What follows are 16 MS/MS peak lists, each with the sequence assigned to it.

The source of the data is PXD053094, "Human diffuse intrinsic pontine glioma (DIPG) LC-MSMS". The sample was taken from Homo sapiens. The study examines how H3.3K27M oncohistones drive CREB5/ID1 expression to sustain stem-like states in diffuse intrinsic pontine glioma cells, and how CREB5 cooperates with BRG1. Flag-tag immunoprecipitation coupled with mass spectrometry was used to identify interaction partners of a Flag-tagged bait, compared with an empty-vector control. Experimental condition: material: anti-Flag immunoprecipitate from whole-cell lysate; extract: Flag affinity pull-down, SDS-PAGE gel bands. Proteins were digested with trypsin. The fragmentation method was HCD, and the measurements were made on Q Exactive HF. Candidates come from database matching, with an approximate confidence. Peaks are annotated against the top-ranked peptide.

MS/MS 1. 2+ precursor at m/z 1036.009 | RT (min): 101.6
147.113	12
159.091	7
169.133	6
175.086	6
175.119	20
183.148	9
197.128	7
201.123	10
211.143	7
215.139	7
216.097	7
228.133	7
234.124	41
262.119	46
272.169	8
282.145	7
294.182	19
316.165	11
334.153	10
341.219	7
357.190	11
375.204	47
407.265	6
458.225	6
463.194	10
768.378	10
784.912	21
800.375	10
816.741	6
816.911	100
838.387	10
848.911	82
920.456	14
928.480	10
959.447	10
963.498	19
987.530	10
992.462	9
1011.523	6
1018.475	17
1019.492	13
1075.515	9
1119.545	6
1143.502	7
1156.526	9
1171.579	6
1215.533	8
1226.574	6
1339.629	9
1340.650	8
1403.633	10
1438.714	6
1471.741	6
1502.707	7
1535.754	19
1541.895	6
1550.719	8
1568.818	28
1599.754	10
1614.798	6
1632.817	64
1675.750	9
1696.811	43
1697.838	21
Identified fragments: 147.113 [y1 +K], 294.182 [y2 +F], 407.265 [y3 +L], 1502.707 [y12], 1599.754 [y13 +P], 1696.811 [y14 +P], 848.911 [y14++], 262.119 [b2 +NF], 375.204 [b3 +L], 1438.714 [y12-CH4SO], 1535.754 [y13-CH4SO], 1632.817 [y14-CH4SO], 816.911 [y14-CH4SO++], 357.190 [b3-H2O], 234.124 [a2], 282.145 [int(PPS)]
Peptide: NFLPPSYLM(+15.99)M(+15.99)GFSFLFK 0.99
Intensity explained: 53%
Protein's organism: Homo sapiens
Observed mass: 2070.003 Da
Order taken from the database: N1-F2, S6-F14

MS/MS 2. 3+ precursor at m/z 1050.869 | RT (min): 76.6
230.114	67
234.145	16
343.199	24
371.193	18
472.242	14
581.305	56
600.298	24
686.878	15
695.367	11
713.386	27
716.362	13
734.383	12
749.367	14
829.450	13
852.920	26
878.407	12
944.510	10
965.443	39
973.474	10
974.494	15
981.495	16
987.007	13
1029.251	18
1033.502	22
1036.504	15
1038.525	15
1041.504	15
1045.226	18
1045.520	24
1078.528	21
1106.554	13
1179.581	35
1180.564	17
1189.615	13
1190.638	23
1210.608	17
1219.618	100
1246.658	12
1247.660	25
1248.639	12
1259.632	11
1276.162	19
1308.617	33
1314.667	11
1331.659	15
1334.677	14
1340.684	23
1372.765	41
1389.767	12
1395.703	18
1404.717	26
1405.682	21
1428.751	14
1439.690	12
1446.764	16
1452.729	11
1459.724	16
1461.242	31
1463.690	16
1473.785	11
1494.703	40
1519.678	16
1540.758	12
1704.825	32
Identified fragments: 234.145 [y2 +SK], 749.367 [y6], 878.407 [y7 +E], 965.443 [y8 +S], 1078.528 [y9 +L], 1179.581 [y10 +T], 1308.617 [y11 +E], 1494.703 [y12 +W], 1704.825 [y14 +PI], 852.920 [y14++], 981.495 [y16++ +KE], 1106.554 [y18++ +HI], 1219.618 [y20++ +PE], 1276.162 [y21++ +L], 1404.717 [y23++ +EQ], 1461.242 [y24++ +L], 974.494 [y24+++], 230.114 [b2 +TQ], 343.199 [b3 +L], 472.242 [b4 +E], 600.298 [b5 +Q], 713.386 [b6 +L], 1189.615 [b10], 1446.764 [b12 +KE], 1210.608 [y20-H2O++], 1331.659 [y22-NH3++], 1395.703 [y23-H2O++], 1452.729 [y24-NH3++], 695.367 [b6-H2O], 1428.751 [b12-H2O], 371.193 [int(QLE)], 734.383 [int(PEHIKE)]
Peptide: TQLEQLPEHIKEPIWETLSEEKEESK 0.99
Intensity explained: 58%
Protein's organism: Homo sapiens
Observed mass: 3149.585 Da
Order taken from the database: T1-Q2, P7-E8, H9-I10, K11-E12, P13-I14, E21-E24, S25-K26

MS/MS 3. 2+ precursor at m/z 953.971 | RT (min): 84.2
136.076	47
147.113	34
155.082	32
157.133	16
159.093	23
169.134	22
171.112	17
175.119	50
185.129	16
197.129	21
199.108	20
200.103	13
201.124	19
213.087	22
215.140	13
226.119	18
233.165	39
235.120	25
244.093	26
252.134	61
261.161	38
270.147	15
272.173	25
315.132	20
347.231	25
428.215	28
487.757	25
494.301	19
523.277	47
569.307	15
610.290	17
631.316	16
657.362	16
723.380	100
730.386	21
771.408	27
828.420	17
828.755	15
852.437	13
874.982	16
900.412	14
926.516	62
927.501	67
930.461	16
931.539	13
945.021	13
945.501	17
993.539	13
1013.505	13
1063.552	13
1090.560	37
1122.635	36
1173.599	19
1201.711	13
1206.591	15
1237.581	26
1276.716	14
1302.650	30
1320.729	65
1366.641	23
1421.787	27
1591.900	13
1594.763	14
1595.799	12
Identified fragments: 147.113 [y1 +K], 347.231 [y3 +SI], 494.301 [y4 +F], 657.362 [y5 +Y], 771.408 [y6 +N], 927.501 [y8 +GV], 1090.560 [y9 +Y], 1237.581 [y10 +M(+15.99)], 1366.641 [y11 +E], 1594.763 [y13 +DL], 185.129 [b2 +IA], 428.215 [b4 +QD], 1173.599 [y10-CH4SO], 610.290 [y10-H2O++], 1302.650 [y11-CH4SO], 157.133 [a2], 315.132 [int(AQD)], 136.076 [Imm-Y]
Peptide: IAQDLEM(+15.99)YGVNYFSIK 0.99
Intensity explained: 29%
Protein's organism: Homo sapiens
Observed mass: 1905.927 Da
Order taken from the database: I1-A2, G9-V10, S14-I15

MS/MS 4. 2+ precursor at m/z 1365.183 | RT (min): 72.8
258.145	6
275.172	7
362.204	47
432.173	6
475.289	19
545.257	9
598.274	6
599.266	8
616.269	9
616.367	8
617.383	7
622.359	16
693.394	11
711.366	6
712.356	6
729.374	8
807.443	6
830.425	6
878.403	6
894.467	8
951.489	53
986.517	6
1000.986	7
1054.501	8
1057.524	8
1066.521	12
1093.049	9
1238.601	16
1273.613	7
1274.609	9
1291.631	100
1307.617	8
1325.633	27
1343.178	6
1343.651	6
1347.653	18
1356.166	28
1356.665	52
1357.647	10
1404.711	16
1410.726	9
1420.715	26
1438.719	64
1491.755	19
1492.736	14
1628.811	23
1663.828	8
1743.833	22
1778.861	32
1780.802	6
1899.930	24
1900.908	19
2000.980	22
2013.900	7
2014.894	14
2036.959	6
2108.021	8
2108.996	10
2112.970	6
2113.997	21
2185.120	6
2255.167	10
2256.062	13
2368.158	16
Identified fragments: 275.172 [y2 +QK], 362.204 [y3 +S], 475.289 [y4 +I], 622.359 [y5 +F], 693.394 [y6 +A], 807.443 [y7 +N], 894.467 [y8 +S], 951.489 [y9 +G], 1066.521 [y10 +D], 1291.631 [y12 +PQ], 1404.711 [y13 +L], 1491.755 [y14 +S], 1628.811 [y15 +H], 1743.833 [y16 +D], 1899.930 [y18 +GV], 2000.980 [y19 +T], 1000.986 [y19++], 1057.524 [y20++ +L], 2185.120 [y21 +A], 1093.049 [y21++], 432.173 [b4], 545.257 [b5 +L], 729.374 [b7 +AL], 830.425 [b8 +T], 986.517 [b10 +GV], 1238.601 [b12 +DH], 1325.633 [b13 +S], 1438.719 [b14 +L], 1663.828 [b16 +PQ], 1778.861 [b17 +D], 2036.959 [b20 +GSN], 2108.021 [b21 +A], 1054.501 [b21++], 2368.158 [b23 +FI], 258.145 [y2-NH3], 1273.613 [y12-H2O], 1274.609 [y12-NH3], 599.266 [b6-NH3], 711.366 [b7-H2O], 712.356 [b7-NH3], 1307.617 [b13-H2O], 1420.715 [b14-H2O], 1410.726 [a14], 1356.166 [parent-H2O++], 1356.665 [parent-NH3++]
Peptide: TSENLALTGVDHSLPQDGSNAFISQK 0.99
Intensity explained: 81%
Protein's organism: Homo sapiens
Observed mass: 2728.351 Da
Order taken from the database: T1-N4, G9-V10, P15-Q16, Q25-K26

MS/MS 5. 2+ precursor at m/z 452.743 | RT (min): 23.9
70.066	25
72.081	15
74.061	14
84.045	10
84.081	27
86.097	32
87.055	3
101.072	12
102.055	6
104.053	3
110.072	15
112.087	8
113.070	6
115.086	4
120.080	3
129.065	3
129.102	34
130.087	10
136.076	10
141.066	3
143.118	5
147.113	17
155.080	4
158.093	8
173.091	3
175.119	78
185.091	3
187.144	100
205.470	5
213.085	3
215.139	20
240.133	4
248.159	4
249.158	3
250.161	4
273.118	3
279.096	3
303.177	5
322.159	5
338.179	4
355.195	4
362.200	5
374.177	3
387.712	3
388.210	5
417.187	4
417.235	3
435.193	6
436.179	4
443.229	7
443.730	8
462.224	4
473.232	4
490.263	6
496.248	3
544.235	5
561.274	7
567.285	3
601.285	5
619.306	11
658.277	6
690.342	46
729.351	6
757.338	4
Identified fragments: 147.113 [y1 +K], 248.159 [y2 +T], 362.200 [y3 +N], 490.263 [y4 +Q], 619.306 [y5 +E], 690.342 [y6 +A], 215.139 [b2 +TL], 129.102 [y1-H2O], 130.087 [y1-NH3], 473.232 [y4-NH3], 74.061 [a1], 187.144 [a2], 84.045 [Imm-E-H2O], 84.081 [Imm-K-NH3], 86.097 [Imm-L/I], 87.055 [Imm-N], 101.072 [Imm-Q], 102.055 [Imm-E]
Peptide: TLAEQNTK 0.99
Intensity explained: 52%
Protein's organism: Homo sapiens
Observed mass: 903.471 Da
Order taken from the database: T1-L2

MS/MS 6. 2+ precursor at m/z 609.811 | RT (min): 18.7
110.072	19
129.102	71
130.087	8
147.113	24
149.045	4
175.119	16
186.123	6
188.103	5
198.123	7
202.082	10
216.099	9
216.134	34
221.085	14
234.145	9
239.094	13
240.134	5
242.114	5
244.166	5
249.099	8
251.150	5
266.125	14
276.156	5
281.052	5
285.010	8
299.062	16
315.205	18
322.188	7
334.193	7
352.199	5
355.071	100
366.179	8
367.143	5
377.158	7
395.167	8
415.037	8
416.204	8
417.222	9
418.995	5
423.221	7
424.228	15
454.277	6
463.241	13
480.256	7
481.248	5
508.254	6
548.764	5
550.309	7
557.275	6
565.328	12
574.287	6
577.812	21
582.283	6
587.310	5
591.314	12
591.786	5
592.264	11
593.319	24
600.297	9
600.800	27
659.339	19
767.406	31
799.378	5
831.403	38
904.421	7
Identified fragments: 147.113 [y1 +K], 315.205 [y3 +PA], 587.310 [y7], 831.403 [y9 +PM(+15.99)], 416.204 [y9++], 480.256 [y10++ +K], 574.287 [y12++ +TS], 904.421 [b10], 129.102 [y1-H2O], 130.087 [y1-NH3], 767.406 [y9-CH4SO], 242.114 [b3-H2O], 577.812 [parent-CH4SO++], 600.800 [parent-H2O++]
Peptide: ATSKPM(+15.99)GGSAPAK 0.99
Intensity explained: 33%
Protein's organism: Homo sapiens
Observed mass: 1217.607 Da
Order taken from the database: T2-S3, P5-M6, G7-A10, P11-A12

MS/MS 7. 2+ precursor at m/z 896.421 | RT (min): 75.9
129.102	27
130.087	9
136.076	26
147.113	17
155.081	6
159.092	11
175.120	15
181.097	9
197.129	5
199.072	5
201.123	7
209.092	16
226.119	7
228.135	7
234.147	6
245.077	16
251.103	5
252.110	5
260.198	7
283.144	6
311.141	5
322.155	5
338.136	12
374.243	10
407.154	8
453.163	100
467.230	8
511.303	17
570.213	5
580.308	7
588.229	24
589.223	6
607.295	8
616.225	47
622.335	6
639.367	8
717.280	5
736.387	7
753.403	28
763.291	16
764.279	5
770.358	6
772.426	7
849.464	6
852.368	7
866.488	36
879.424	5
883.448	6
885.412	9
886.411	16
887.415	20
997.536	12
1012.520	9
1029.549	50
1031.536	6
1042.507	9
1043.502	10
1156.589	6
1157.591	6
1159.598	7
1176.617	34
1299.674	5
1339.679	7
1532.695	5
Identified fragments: 147.113 [y1 +K], 260.198 [y2 +L], 374.243 [y3 +N], 511.303 [y4 +H], 753.403 [y6 +NQ], 866.488 [y7 +L], 1029.549 [y8 +Y], 1176.617 [y9 +F], 1339.679 [y10 +Y], 209.092 [b2 +(-17.03)-QP], 338.136 [b3 +E], 453.163 [b4 +D], 616.225 [b5 +Y], 763.291 [b6 +F], 129.102 [y1-H2O], 130.087 [y1-NH3], 622.335 [y5-NH3], 849.464 [y7-NH3], 1012.520 [y8-NH3], 1159.598 [y9-NH3], 580.308 [y9-NH3++], 181.097 [a2], 588.229 [a5], 887.415 [parent-H2O++], 228.135 [int(LN)], 245.077 [int(ED)], 252.110 [int(HN)], 283.144 [int(YF-CO)], 311.141 [int(YF)], 136.076 [Imm-Y]
Peptide: (-17.03)-QPEDYFYLNQHNLK 0.99
Intensity explained: 70%
Protein's organism: Homo sapiens
Observed mass: 1790.827 Da
Order taken from the database: Q1-P2, N9-Q10

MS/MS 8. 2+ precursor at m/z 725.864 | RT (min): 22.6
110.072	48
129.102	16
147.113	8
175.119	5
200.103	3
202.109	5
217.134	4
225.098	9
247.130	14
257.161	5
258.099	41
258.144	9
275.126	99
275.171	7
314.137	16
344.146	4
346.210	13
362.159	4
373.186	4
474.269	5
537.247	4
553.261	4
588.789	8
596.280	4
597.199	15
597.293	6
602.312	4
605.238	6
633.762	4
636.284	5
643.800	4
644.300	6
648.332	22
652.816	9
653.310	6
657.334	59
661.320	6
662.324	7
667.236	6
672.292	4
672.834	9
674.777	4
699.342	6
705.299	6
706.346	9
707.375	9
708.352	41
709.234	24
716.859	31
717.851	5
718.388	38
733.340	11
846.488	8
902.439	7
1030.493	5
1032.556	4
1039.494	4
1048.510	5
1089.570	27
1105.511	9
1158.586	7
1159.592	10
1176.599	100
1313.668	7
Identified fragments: 147.113 [y1 +K], 275.171 [y2 +Q], 346.210 [y3 +A], 474.269 [y4 +Q], 718.388 [y6 +PF], 846.488 [y7 +K], 1032.556 [y9 +GE], 1089.570 [y10 +G], 1176.599 [y11 +S], 1313.668 [y12 +H], 657.334 [y12++], 275.126 [b2 +HH], 362.159 [b3 +S], 605.238 [b6 +GGE], 733.340 [b7 +K], 1105.511 [b10 +PFQ], 553.261 [b10++], 588.789 [b11++ +A], 652.816 [b12++ +Q], 129.102 [y1-H2O], 257.161 [y2-H2O], 258.144 [y2-NH3], 1158.586 [y11-H2O], 1159.592 [y11-NH3], 648.332 [y12-H2O++], 344.146 [b3-H2O], 643.800 [b12-H2O++], 644.300 [b12-NH3++], 247.130 [a2], 716.859 [parent-H2O++], 200.103 [int(QA)], 225.098 [int(HS)], 373.186 [int(PFQ)], 110.072 [Imm-H]
Peptide: HHSGGEKPFQAQK 0.99
Intensity explained: 69%
Protein's organism: Homo sapiens
Observed mass: 1449.713 Da
Order taken from the database: G5-E6, P8-F9

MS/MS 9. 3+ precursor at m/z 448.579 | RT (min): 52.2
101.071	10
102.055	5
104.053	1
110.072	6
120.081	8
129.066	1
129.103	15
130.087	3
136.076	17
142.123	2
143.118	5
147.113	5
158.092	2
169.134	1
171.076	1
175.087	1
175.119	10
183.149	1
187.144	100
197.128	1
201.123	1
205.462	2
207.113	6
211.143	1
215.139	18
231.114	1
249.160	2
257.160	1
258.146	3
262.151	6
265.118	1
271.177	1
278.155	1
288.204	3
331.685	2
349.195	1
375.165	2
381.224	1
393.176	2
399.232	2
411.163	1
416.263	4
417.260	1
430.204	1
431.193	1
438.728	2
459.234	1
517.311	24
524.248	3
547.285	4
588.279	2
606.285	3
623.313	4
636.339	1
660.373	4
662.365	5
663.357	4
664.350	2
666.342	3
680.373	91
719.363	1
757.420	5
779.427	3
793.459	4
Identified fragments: 175.119 [y1 +R], 262.151 [y2 +S], 547.285 [y5 +VGE], 660.373 [y6 +L], 757.420 [y7 +P], 158.092 [y1-NH3], 430.204 [y4-H2O], 431.193 [y4-NH3], 666.342 [b6-H2O], 779.427 [b7-H2O], 102.055 [a1]
Peptide: ESELKPLVGESR 0.90
Intensity explained: 10%
Protein's organism: Homo sapiens
Observed mass: 1342.715 Da
Order taken from the database: E1-K5, V8-E10

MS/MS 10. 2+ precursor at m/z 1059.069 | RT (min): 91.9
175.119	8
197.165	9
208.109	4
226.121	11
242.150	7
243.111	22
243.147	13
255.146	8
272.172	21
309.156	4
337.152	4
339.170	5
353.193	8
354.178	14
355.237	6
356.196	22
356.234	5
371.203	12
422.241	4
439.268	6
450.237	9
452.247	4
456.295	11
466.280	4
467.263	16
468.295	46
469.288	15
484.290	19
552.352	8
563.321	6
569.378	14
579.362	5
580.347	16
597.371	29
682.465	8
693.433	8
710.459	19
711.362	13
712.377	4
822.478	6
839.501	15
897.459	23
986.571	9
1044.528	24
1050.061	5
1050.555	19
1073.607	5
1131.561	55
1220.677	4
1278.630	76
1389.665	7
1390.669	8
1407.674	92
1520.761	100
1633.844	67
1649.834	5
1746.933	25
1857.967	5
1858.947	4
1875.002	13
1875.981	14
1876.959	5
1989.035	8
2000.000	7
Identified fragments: 175.119 [y1 +R], 272.172 [y2 +P], 468.295 [y4 +PV], 897.459 [y7 +WNE], 1044.528 [y8 +F], 1131.561 [y9 +S], 1278.630 [y10 +F], 1407.674 [y11 +E], 1633.844 [y13 +LL], 1746.933 [y14 +L], 1875.002 [y15 +Q], 1989.035 [y16 +N], 243.147 [b2 +KN], 371.203 [b3 +Q], 484.290 [b4 +L], 597.371 [b5 +L], 710.459 [b6 +L], 839.501 [b7 +E], 986.571 [b8 +F], 1073.607 [b9 +S], 1220.677 [b10 +F], 1649.834 [b13 +WNE], 255.146 [y2-NH3], 1389.665 [y11-H2O], 1857.967 [y15-NH3], 226.121 [b2-NH3], 353.193 [b3-H2O], 354.178 [b3-NH3], 466.280 [b4-H2O], 467.263 [b4-NH3], 579.362 [b5-H2O], 580.347 [b5-NH3], 693.433 [b6-NH3], 822.478 [b7-NH3], 456.295 [a4], 569.378 [a5], 682.465 [a6], 1050.061 [parent-H2O++], 1050.555 [parent-NH3++], 242.150 [int(QL)], 243.111 [int(NQ)], 355.237 [int(QLL)], 356.196 [int(NQL)], 1390.669 [y11-H2O iso1]
Peptide: KNQLLLEFSFWNEPVPR 0.99
Intensity explained: 78%
Protein's organism: Homo sapiens
Observed mass: 2116.123 Da
Order taken from the database: W11-E13, P14-V15

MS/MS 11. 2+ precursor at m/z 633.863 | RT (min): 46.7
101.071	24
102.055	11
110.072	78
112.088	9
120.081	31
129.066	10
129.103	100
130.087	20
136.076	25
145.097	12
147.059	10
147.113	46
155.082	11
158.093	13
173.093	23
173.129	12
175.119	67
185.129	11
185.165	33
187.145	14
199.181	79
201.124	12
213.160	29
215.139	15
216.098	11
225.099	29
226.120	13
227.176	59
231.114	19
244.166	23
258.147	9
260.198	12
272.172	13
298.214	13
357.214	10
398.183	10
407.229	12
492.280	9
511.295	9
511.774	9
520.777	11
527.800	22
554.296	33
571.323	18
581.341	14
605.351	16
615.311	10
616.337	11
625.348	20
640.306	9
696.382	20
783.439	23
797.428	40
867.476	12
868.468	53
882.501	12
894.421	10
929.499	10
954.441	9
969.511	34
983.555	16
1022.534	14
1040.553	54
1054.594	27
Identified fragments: 147.113 [y1 +K], 260.198 [y2 +L], 511.295 [y5 +GHG], 625.348 [y6 +N], 696.382 [y7 +A], 797.428 [y8 +T], 868.468 [y9 +A], 969.511 [y10 +T], 1040.553 [y11 +A], 520.777 [y11++], 227.176 [b2 +LL], 298.214 [b3 +A], 129.103 [y1-H2O], 130.087 [y1-NH3], 1022.534 [y11-H2O], 511.774 [y11-H2O++], 199.181 [a2], 357.214 [int(LATA)], 110.072 [Imm-H]
Peptide: LLATATANGHGLK 0.99
Intensity explained: 47%
Protein's organism: Homo sapiens
Observed mass: 1265.711 Da
Order taken from the database: G9-G11

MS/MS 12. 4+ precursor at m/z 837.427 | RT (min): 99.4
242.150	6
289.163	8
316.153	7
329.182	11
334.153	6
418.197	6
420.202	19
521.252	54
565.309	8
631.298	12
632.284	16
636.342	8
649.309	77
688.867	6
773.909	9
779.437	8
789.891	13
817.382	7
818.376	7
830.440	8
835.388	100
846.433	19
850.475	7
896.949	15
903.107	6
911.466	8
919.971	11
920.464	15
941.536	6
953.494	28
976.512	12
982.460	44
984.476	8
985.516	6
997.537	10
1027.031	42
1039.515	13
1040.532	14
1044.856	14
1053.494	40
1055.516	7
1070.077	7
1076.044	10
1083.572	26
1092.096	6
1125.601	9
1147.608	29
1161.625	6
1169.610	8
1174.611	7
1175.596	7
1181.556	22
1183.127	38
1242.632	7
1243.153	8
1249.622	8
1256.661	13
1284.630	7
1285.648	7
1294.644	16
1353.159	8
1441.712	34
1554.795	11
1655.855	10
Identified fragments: 289.163 [y2 +NR], 420.202 [y3 +M], 521.252 [y4 +T], 649.309 [y5 +Q], 835.388 [y6 +W], 418.197 [y6++], 982.460 [y7 +F], 1053.494 [y8 +A], 1181.556 [y9 +Q], 1294.644 [y10 +L], 1441.712 [y11 +F], 1554.795 [y12 +L], 846.433 [y13++ +H], 1175.596 [y19++], 1284.630 [y21++ +AF], 1353.159 [y22++ +H], 1044.856 [y26+++], 779.437 [b7], 850.475 [b8 +A], 997.537 [b9 +F], 1125.601 [b10 +Q], 1655.855 [b15], 896.949 [b16++ +H], 953.494 [b17++ +L], 1027.031 [b18++ +F], 1083.572 [b19++ +L], 1147.608 [b20++ +Q], 1183.127 [b21++ +A], 1256.661 [b22++ +F], 976.512 [b25+++ +WQT], 631.298 [y5-H2O], 632.284 [y5-NH3], 316.153 [y5-H2O++], 817.382 [y6-H2O], 818.376 [y6-NH3], 1174.611 [b21-NH3++], 242.150 [int(QL)], 329.182 [int(ISQ)]
Peptide: TISQLVHAFQTTEAQHLFLQAFWQTMNR 0.99
Intensity explained: 79%
Protein's organism: Homo sapiens
Observed mass: 3345.679 Da
Order taken from the database: T1-I2, S3-V6, T11-Q15, N27-R28

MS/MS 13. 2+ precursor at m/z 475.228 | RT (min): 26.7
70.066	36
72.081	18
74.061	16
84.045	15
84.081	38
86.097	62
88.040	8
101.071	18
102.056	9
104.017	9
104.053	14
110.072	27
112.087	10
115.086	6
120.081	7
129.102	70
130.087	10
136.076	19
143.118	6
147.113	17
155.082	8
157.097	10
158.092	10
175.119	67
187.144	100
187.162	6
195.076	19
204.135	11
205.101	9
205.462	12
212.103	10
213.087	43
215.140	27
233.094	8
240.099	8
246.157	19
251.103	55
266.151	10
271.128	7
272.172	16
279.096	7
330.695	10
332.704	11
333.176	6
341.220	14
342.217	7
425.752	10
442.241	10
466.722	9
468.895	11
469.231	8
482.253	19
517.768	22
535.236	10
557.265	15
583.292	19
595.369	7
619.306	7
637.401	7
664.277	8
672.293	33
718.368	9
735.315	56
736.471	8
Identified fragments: 147.113 [y1 +K], 204.135 [y2 +G], 333.176 [y3 +E], 535.236 [y5 +SD], 664.277 [y6 +E], 735.315 [y7 +A], 215.140 [b2 +TL], 129.102 [y1-H2O], 130.087 [y1-NH3], 74.061 [a1], 187.144 [a2], 84.045 [Imm-E-H2O], 84.081 [Imm-K-NH3], 86.097 [Imm-L/I], 88.040 [Imm-D], 102.056 [Imm-E]
Peptide: TLAESDEGK 0.99
Intensity explained: 39%
Protein's organism: Homo sapiens
Observed mass: 948.441 Da
Order taken from the database: T1-L2, S5-D6

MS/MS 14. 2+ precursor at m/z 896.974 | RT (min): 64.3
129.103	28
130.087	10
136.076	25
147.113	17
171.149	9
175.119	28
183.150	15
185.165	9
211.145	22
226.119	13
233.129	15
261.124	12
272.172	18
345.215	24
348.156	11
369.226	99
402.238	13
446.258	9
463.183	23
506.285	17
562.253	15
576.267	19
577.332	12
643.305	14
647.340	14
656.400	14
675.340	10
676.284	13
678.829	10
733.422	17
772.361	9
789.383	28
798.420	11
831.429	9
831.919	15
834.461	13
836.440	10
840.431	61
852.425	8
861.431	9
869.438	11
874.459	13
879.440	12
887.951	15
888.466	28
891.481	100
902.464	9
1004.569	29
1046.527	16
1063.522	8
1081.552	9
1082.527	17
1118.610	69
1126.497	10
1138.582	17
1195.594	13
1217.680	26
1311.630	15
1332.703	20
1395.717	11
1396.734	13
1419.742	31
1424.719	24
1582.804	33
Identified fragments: 175.119 [y1 +R], 272.172 [y2 +P], 369.226 [y3 +P], 506.285 [y4 +H], 834.461 [y8], 891.481 [y9 +G], 1004.569 [y10 +I], 1118.610 [y11 +N], 1217.680 [y12 +V], 1332.703 [y13 +D], 1419.742 [y14 +S], 1582.804 [y15 +Y], 840.431 [y16++ +P], 211.145 [b2 +IP], 576.267 [b5 +YSD], 675.340 [b6 +V], 789.383 [b7 +N], 902.464 [b8 +I], 1424.719 [b14], 874.459 [y9-NH3], 831.429 [y16-H2O++], 831.919 [y16-NH3++], 772.361 [b7-NH3], 183.150 [a2], 647.340 [a6], 1396.734 [a14], 888.466 [parent-NH3++], 233.129 [int(PY-CO)], 261.124 [int(PY)], 348.156 [int(PYS)], 463.183 [int(PYSD)], 562.253 [int(PYSDV)], 136.076 [Imm-Y]
Peptide: IPYSDVNIGTGVAHPPR 0.99
Intensity explained: 68%
Protein's organism: Homo sapiens
Observed mass: 1791.933 Da
Order taken from the database: T10-A13

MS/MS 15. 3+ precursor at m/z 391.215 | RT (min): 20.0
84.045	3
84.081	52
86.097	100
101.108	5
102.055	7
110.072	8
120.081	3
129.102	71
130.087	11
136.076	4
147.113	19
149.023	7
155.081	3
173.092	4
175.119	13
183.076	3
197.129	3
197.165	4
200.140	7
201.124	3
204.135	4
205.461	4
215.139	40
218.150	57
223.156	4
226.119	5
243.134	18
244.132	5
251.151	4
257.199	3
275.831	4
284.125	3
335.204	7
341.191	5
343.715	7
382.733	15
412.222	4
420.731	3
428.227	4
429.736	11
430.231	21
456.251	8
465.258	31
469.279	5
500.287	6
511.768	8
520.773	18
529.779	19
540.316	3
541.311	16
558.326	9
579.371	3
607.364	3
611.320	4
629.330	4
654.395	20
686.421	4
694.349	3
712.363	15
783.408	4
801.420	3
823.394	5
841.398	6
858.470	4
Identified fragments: 147.113 [y1 +K], 218.150 [y2 +A], 430.231 [y4 +PD], 558.326 [y5 +K], 686.421 [y6 +K], 343.715 [y6++], 858.470 [y8 +GD], 429.736 [y8++], 465.258 [y9++ +A], 529.779 [y10++ +E], 243.134 [b2 +LE], 129.102 [y1-H2O], 130.087 [y1-NH3], 200.140 [y2-H2O], 201.124 [y2-NH3], 412.222 [y4-H2O], 540.316 [y5-H2O], 335.204 [y6-NH3++], 420.731 [y8-H2O++], 456.251 [y9-H2O++], 520.773 [y10-H2O++], 215.139 [a2], 244.132 [int(DK)], 257.199 [int(KK)], 284.125 [int(PDA)], 469.279 [int(DKKP)], 84.045 [Imm-E-H2O], 84.081 [Imm-K-NH3], 86.097 [Imm-L/I], 101.108 [Imm-K], 102.055 [Imm-E]
Peptide: LEAGDKKPDAK 0.99
Intensity explained: 74%
Protein's organism: Homo sapiens
Observed mass: 1170.623 Da
Order taken from the database: G4-D5, P8-D9

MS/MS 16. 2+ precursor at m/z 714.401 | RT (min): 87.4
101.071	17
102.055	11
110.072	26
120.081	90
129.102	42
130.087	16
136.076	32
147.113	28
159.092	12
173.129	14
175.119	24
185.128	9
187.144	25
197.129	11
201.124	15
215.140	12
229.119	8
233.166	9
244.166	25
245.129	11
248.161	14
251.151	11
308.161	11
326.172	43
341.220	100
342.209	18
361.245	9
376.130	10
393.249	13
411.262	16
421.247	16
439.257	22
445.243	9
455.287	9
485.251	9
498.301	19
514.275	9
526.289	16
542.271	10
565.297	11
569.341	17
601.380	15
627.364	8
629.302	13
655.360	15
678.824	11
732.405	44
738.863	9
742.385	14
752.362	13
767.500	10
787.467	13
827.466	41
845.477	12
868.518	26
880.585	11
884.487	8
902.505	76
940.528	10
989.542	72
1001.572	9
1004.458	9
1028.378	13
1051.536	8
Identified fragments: 147.113 [y1 +K], 248.161 [y2 +T], 361.245 [y3 +I], 498.301 [y4 +H], 569.341 [y5 +A], 732.405 [y6 +Y], 902.505 [y8 +GI], 989.542 [y9 +S], 326.172 [b3 +(-17.03)-QLT], 439.257 [b4 +L], 526.289 [b5 +S], 129.102 [y1-H2O], 130.087 [y1-NH3], 308.161 [b3-H2O], 421.247 [b4-H2O], 565.297 [b6-H2O], 197.129 [a2], 411.262 [a4], 173.129 [int(LS-CO)], 187.144 [int(LT-CO)], 201.124 [int(LS)], 215.140 [int(LT)], 251.151 [int(HI)], 485.251 [int(IYAH)], 101.071 [Imm-Q], 110.072 [Imm-H], 136.076 [Imm-Y]
Peptide: (-17.03)-QLTLSGIYAHITK 0.99
Intensity explained: 50%
Protein's organism: Homo sapiens
Observed mass: 1426.787 Da
Order taken from the database: Q1-T3, G6-I7